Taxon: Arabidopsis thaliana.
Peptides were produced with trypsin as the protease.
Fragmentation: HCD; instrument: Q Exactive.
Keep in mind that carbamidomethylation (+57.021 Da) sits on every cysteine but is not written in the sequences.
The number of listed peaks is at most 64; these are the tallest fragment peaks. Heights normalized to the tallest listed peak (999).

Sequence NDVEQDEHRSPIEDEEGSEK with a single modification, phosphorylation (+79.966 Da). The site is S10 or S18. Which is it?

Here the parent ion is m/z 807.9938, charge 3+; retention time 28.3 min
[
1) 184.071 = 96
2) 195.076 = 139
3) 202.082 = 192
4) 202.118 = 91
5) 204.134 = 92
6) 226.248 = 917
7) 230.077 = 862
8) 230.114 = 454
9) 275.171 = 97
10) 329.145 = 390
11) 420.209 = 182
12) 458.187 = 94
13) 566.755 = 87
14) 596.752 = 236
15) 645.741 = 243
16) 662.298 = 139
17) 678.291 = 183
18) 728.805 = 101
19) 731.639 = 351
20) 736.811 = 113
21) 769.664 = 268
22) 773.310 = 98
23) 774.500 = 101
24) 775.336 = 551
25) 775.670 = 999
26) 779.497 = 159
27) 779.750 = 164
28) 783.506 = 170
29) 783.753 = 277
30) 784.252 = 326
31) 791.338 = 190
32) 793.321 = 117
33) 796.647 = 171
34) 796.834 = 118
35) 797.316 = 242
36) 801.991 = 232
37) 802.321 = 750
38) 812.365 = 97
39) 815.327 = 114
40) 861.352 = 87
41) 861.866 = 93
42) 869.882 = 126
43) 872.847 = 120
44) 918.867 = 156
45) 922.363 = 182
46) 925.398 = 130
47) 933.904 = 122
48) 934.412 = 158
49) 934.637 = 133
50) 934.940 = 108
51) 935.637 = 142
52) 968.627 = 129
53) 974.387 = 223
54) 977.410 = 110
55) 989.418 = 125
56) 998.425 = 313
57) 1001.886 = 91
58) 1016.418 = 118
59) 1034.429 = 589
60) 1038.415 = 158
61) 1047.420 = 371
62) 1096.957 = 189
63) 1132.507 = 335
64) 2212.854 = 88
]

Checked against b10^2 at 645.741, y6 at 678.291 and y10 at 1132.507: S10 fits, no fit for S18. S10 is the modified position, so the peptide reads NDVEQDEHRS(+79.97)PIEDEEGSEK.

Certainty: secure, 99%
Annotation: 202.082: a2 | 230.077: b2 | 329.145: b3 | 420.209: y4 | 458.187: b4 | 566.755: y10^2 | 596.752: b10-H3PO4^2 | 645.741: b10^2 | 678.291: y6 | 731.639: y18^3 | 775.336: parent-H3PO4^3 | 775.670: parent-H3PO4^3 iso1 | 793.321: y7 | 796.834: y13^2 | 801.991: parent-H2O^3 | 802.321: parent-NH3^3 | 812.365: y14-H3PO4^2 | 815.327: b13^2 | 861.352: y14^2 | 869.882: y15-H3PO4^2 | 872.847: b14^2 | 918.867: y15^2 | 922.363: y8 | 933.904: y16-H3PO4^2 | 934.412: y16-H3PO4^2 iso1 | 974.387: y16-NH3^2 | 998.425: y17-H3PO4^2 | 1001.886: b16^2 | 1038.415: y17-H2O^2 | 1047.420: y17^2 | 1096.957: y18^2 | 1132.507: y10